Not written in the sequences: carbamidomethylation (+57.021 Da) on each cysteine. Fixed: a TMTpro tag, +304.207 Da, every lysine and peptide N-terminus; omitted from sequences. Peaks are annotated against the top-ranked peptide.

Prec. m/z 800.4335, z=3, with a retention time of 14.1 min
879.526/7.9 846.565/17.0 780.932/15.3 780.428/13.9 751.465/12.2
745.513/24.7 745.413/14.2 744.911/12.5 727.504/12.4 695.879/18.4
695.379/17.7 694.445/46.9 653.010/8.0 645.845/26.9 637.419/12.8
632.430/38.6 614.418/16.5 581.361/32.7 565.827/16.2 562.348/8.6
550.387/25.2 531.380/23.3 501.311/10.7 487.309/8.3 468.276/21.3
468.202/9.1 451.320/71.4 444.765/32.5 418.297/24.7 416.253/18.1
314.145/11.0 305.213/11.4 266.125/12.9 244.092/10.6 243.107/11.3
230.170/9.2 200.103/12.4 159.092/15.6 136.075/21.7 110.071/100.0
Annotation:
imm H: 110.07
b(3): 694.45
b(2): 581.36
b(5)++: 444.77
b(8)++: 645.85
imm Y: 136.08
b(1): 468.28
b(9)++ isotope: 695.88
b(4)++: 416.25
b(9)++: 695.38
b(7)++: 565.83
b(11)++ isotope: 780.93
b(10)++ isotope: 745.41
b(11)++: 780.43
internal-HQ: 266.13
b(10)++: 744.91
internal-QA: 200.10
intact tag: 305.21
b(6)++: 501.31
internal-AMHQ: 468.20
Interpretation: YLLHGLECVVAMHQAQLI
Chance of being right: 0.99
Theoretical neutral mass: 2398.2826 Da
Mass error: -1.6 ppm
Share of listed intensity explained: 56%
Backbone bonds with an ion: 11 of 17
Protein match: Eukaryotic translation initiation factor 5 (EIF5, P55010)
Location: 313-330
Organism: Homo sapiens
Observed mass: 2398.279 Da
Stretches of unproven order: M12-I18

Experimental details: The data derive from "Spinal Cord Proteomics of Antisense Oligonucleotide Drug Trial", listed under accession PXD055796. Sample organism: Homo sapiens. Sample details: run type: fraction series; material: spinal cord tissue; extract: high-pH reversed-phase peptide fraction; fraction: 28. The digesting enzyme was trypsin. Spectra from Orbitrap Astral, fragmentation method HCD.